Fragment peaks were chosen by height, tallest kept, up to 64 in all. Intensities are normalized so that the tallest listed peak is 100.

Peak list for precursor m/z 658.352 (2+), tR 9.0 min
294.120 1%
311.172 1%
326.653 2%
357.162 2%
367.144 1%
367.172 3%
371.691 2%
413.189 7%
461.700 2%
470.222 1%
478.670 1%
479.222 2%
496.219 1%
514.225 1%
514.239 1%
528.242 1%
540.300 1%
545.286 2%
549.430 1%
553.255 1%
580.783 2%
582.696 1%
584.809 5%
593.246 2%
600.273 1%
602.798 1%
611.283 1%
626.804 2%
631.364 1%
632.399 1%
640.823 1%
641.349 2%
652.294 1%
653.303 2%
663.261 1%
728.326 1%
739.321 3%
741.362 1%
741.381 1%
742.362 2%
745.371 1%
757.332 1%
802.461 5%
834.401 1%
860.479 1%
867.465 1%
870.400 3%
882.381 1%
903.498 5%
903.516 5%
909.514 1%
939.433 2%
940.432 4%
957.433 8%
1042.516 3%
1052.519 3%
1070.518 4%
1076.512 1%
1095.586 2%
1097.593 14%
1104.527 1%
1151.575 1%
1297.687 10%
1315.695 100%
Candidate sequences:
1. FAH(+57.02)TNIESLVK | good
Molecular formula: C59H94N16O18
Theoretical neutral mass: 1314.6932 Da
Share of listed intensity explained: 67%
Bonds covered: 8 of 10
Protein match: Protein disulfide-isomerase A3 (Pdia3, P27773)
Protein's organism: Mus musculus
Order not fixed by the main ion series: N5-I6, V10-K11
Fragment assignments: 367.172 = internal AH(+57.02)T, 413.189 = b3, 470.222 = b8-H2O^2, 479.222 = b8^2, 496.219 = b4-H2O, 514.239 = b4, 540.300 = y9-H2O^2, 584.809 = y10^2, 741.362 = b6, 802.461 = y7, 870.400 = b7, 903.516 = y8, 939.433 = b8-H2O, 957.433 = b8, 1052.519 = b9-H2O, 1070.518 = b9, 1097.593 = y9, 1151.575 = b10-H2O, 1315.695 = p

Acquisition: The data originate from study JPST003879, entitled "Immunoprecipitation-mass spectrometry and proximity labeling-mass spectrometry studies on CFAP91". The biological source of the sample is Mus musculus. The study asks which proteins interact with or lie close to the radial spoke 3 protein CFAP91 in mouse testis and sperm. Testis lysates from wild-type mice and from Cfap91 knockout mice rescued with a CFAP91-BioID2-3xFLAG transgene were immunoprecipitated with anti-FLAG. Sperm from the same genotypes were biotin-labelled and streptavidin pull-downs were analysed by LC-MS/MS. Experimental condition: method: nanoLC-MS/MS, timsTOF Pro. Protease for the digest: trypsin.